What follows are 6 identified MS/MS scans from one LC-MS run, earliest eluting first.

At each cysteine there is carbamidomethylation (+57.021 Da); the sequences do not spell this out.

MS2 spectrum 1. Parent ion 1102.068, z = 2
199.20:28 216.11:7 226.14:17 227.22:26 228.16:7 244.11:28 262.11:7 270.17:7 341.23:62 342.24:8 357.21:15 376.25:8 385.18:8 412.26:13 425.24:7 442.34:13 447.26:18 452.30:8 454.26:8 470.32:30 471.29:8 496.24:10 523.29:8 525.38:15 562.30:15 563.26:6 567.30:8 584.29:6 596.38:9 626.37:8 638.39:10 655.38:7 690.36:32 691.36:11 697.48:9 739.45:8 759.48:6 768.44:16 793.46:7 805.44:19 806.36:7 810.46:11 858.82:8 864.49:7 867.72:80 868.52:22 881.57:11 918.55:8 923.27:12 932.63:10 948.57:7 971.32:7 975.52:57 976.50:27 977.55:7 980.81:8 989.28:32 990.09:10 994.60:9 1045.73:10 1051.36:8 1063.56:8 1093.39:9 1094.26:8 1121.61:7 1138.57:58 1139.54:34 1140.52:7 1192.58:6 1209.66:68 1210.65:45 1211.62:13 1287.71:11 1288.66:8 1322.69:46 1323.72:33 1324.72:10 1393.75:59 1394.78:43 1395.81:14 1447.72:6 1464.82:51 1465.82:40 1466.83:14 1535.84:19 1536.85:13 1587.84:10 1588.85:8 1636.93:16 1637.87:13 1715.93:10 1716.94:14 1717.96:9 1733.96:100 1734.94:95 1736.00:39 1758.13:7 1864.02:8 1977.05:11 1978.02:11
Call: IINEPTAAALAYGLDKDANDK, probability 0.99
PTMs: none; Bond coverage: 19 of 20
Ion assignments: y17 at 1733.96, y17 M+1 at 1734.94, y17^2 at 867.72, y11 at 1209.66, b3 at 341.23, y13 at 1393.75, y10 at 1138.57, y9 at 975.52, y14 at 1464.82, y12 at 1322.69, y11 M+1 at 1210.65, y13 M+1 at 1394.78, y14 M+1 at 1465.82, y10 M+1 at 1139.54, y12 M+1 at 1323.72, y19^2 at 989.28, y6 at 690.36, b4 at 470.32, y2-H2O at 244.11, a2 at 199.20, y9 M+1 at 976.50, b2 at 227.22, y7 at 805.44, y15 at 1535.84, y4 at 447.26, y16 at 1636.93, y15^2 at 768.44, y5 at 562.30, y17-NH3 at 1716.94, a4 at 442.34, y15 M+1 at 1536.85, y16 M+1 at 1637.87, b8 at 810.46, y19 at 1977.05, y6 M+1 at 691.36, b9 at 881.57, y19 M+1 at 1978.02, y17-H2O at 1715.93, y20^2 at 1045.73, y17-NH3 M+1 at 1717.96, y13^2 at 697.48, precursor-H2O^2 at 1093.39, y11-H2O^2 at 596.38, b10 at 994.60, y3 at 376.25, y8 at 918.55, b4 M+1 at 471.29, b5 at 567.30, b4-H2O at 452.30, b7 at 739.45, b9-NH3 at 864.49, y10-NH3 at 1121.61, y7 M+1 at 806.36, b8-NH3 at 793.46, y2 at 262.11, y11-NH3 at 1192.58, y15-H2O^2 at 759.48, y14-NH3 at 1447.72, y5 M+1 at 563.26

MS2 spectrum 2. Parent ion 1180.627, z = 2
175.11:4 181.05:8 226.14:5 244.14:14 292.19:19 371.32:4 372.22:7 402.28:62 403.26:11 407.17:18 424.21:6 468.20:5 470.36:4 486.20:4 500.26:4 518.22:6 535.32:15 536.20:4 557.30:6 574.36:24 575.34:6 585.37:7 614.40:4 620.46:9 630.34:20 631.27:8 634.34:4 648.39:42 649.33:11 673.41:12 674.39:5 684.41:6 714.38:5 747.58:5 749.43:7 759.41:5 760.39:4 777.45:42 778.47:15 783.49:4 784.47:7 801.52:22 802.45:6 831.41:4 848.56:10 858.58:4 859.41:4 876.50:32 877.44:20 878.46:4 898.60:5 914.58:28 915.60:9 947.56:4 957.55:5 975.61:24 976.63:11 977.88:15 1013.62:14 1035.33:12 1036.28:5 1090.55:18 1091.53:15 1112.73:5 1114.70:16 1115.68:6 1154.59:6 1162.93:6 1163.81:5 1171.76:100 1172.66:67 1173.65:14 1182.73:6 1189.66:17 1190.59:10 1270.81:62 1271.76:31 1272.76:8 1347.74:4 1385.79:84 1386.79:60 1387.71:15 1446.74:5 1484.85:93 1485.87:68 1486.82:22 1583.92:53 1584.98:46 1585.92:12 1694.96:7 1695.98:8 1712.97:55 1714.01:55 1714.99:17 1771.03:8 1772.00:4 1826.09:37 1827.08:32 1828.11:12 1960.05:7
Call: YQDKLEVVDVGTVIQVGDGVAR, probability 0.99
PTMs: none; Bond coverage: 17 of 21
Ion assignments: y15 at 1484.85, y14 at 1385.79, y15 M+1 at 1485.87, y4 at 402.28, y13 at 1270.81, y14 M+1 at 1386.79, y17 at 1712.97, y17 M+1 at 1714.01, y16 at 1583.92, y16 M+1 at 1584.98, b5 at 648.39, b6 at 777.45, y18 at 1826.09, y18 M+1 at 1827.08, b7 at 876.50, y13 M+1 at 1271.76, y9 at 914.58, y6 at 574.36, b8 at 975.61, y8 at 801.52, b5-H2O at 630.34, b7 M+1 at 877.44, b2 at 292.19, b9 at 1090.55, b3 at 407.17, b10 at 1189.66, y11 at 1114.70, y19^2 at 977.88, b9 M+1 at 1091.53, b4 at 535.32, b6 M+1 at 778.47, y10 at 1013.62, y20^2 at 1035.33, y7 at 673.41, b8 M+1 at 976.63, y4 M+1 at 403.26, b5 M+1 at 649.33, b10 M+1 at 1190.59, a7 at 848.56, y9 M+1 at 915.60, a5 at 620.46, b5-H2O M+1 at 631.27, y17-H2O at 1694.96, a6 at 749.43, y8-NH3 at 784.47, b4-NH3 at 518.22, y8 M+1 at 802.45, y14-H2O^2 at 684.41, y12-NH3 at 1154.59, y6-NH3 at 557.30, y11 M+1 at 1115.68, y6 M+1 at 575.34, b6-H2O at 759.41, y7 M+1 at 674.39, b8-H2O at 957.55, b13 at 1446.74, y1 at 175.11, b7-NH3 at 859.41, b4 M+1 at 536.20, a8 at 947.56, b12 at 1347.74, y5-NH3 at 500.26, b7-H2O at 858.58

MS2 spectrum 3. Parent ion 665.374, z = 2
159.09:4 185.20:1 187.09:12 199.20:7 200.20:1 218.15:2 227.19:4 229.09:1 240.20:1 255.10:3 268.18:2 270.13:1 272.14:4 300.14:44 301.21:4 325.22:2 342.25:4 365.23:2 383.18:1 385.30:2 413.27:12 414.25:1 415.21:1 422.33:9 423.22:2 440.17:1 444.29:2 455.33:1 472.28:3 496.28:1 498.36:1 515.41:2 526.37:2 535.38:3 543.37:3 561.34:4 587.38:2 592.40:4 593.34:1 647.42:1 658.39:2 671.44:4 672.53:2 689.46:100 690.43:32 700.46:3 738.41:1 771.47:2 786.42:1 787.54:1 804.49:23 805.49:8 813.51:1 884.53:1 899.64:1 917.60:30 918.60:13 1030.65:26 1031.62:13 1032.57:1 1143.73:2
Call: DAIILDPGIGFAK, probability 0.99
PTMs: none; Bond coverage: 9 of 12
Ion assignments: y7 at 689.46, b3 at 300.14, y7 M+1 at 690.43, y9 at 917.60, y10 at 1030.65, y8 at 804.49, y9 M+1 at 918.60, y10 M+1 at 1031.62, b4 at 413.27, b2 at 187.09, y4 at 422.33, y8 M+1 at 805.49, a2 at 159.09, y6 at 592.40, a3 at 272.14, y7-H2O at 671.44, y5 at 535.38, y3 at 365.23, a4 at 385.30, y4 M+1 at 423.22, y7-H2O M+1 at 672.53, y6 M+1 at 593.34, b4 M+1 at 414.25, b7 at 738.41

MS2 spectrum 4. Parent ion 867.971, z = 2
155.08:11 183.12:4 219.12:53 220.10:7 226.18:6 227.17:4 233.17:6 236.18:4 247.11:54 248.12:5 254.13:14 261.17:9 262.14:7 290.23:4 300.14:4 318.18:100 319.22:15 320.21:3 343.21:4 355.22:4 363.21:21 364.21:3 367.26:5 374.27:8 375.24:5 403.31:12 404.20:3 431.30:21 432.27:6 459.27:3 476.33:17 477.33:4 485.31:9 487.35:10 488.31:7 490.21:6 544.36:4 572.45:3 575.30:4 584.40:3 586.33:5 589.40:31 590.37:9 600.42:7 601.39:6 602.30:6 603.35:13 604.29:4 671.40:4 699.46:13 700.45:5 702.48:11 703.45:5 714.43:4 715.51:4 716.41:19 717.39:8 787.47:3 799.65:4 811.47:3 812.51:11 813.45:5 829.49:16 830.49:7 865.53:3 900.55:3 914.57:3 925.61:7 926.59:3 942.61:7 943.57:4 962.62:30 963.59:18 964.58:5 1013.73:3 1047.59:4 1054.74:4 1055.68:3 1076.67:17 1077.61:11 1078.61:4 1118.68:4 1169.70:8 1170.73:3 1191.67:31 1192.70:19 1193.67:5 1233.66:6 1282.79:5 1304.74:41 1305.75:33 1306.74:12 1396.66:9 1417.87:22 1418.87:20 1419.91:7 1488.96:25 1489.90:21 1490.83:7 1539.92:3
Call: M[Oxidation]VAILDNPYILITDK, probability 0.99
PTMs: oxidation on M1; Bond coverage: 11 of 14
Ion assignments: b3 at 318.18, b2 at 247.11, a2 at 219.12, y11 at 1304.74, y11 M+1 at 1305.75, y10 at 1191.67, y5 at 589.40, y8 at 962.62, y13 at 1488.96, y12 at 1417.87, y3 at 363.21, y13 M+1 at 1489.90, b4 at 431.30, y12 M+1 at 1418.87, y10 M+1 at 1192.70, y8 M+1 at 963.59, y9 at 1076.67, y4 at 476.33, a4 at 403.31, y6 at 702.48, y9 M+1 at 1077.61, y5 M+1 at 590.37, b4 M+1 at 432.27, y6 M+1 at 703.45, a3 at 290.23, b3-H2O at 300.14, b5 at 544.36, y4 M+1 at 477.33, a10 at 1118.68, y5-NH3 at 572.45, y7 at 865.53, y4-NH3 at 459.27, y3 M+1 at 364.21

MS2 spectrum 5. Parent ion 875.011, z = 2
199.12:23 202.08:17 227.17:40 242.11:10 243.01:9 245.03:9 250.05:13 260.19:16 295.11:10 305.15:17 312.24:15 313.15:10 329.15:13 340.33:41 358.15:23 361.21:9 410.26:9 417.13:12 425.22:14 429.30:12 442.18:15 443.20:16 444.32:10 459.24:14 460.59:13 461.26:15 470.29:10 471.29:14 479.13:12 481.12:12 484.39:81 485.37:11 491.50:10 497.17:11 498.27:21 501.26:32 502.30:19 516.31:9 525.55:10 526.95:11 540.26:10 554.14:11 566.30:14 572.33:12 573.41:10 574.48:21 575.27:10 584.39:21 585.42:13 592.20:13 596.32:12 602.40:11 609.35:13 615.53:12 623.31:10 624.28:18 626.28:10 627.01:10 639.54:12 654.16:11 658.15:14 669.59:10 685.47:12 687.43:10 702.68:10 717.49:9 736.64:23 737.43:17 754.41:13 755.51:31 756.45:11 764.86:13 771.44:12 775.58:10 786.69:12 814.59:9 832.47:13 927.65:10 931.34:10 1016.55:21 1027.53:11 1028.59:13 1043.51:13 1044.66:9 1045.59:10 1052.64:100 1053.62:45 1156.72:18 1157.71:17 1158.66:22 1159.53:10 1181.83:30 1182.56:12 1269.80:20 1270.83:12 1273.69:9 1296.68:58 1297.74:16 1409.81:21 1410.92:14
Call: LLLLDEPTVGVDPVLR, probability 0.90
PTMs: none; Bond coverage: 7 of 15
Ion assignments: y10 at 1052.64, y4 at 484.39, y12 at 1296.68, y10 M+1 at 1053.62, b3 at 340.33, b2 at 227.17, y7 at 755.51, y11 at 1181.83, y13 at 1409.81, y12 M+1 at 1297.74, a3 at 312.24, y13 M+1 at 1410.92, y7 M+1 at 756.45, y4 M+1 at 485.37, y10^2 at 526.95

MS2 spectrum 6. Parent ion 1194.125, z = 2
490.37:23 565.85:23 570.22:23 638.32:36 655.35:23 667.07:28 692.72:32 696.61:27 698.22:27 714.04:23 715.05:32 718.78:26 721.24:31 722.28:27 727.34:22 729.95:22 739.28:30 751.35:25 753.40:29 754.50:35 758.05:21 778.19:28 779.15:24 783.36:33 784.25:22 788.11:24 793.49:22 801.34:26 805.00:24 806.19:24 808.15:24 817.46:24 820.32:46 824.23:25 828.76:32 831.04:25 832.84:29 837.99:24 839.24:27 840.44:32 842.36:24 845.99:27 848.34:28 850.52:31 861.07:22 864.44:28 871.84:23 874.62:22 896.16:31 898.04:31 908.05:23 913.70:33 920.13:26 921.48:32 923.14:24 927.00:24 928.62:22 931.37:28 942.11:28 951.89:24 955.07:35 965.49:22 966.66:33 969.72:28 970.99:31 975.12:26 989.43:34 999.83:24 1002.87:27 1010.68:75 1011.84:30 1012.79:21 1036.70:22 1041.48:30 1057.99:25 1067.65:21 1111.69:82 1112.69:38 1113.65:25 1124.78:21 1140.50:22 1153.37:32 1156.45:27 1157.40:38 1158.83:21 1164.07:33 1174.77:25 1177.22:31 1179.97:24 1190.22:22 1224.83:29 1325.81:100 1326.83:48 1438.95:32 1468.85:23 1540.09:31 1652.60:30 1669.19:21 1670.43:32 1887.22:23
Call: ENEQSMETITITPAQLVELLK, probability 0.99
PTMs: none; Bond coverage: 8 of 20
Ion assignments: y12 at 1325.81, y10 at 1111.69, y9 at 1010.68, y12 M+1 at 1326.83, a7 at 820.32, y10 M+1 at 1112.69, y8 at 913.70, y13 at 1438.95, y14 at 1540.09, y9 M+1 at 1011.84, y11 at 1224.83, b7 at 848.34, b8-H2O at 931.37, y17 at 1887.22, b5-H2O at 570.22

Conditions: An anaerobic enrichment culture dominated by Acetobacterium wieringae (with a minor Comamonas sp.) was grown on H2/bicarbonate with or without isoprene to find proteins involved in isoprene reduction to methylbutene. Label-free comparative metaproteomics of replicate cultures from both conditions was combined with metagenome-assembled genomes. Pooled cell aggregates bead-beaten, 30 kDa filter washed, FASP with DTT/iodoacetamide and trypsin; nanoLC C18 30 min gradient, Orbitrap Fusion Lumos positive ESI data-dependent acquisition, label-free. Recorded for this sample: organism: enrichment culture (Acetobacterium wieringae and Comamonas sp.); material: cells; medium: H2/bicarbonate minimal medium; treatment: isoprene; time: 10 days. Proteolysis was carried out with trypsin. Note that the data were acquired on Orbitrap Fusion Lumos with HCD fragmentation. Expect fragment mass errors of up to 0.5 m/z.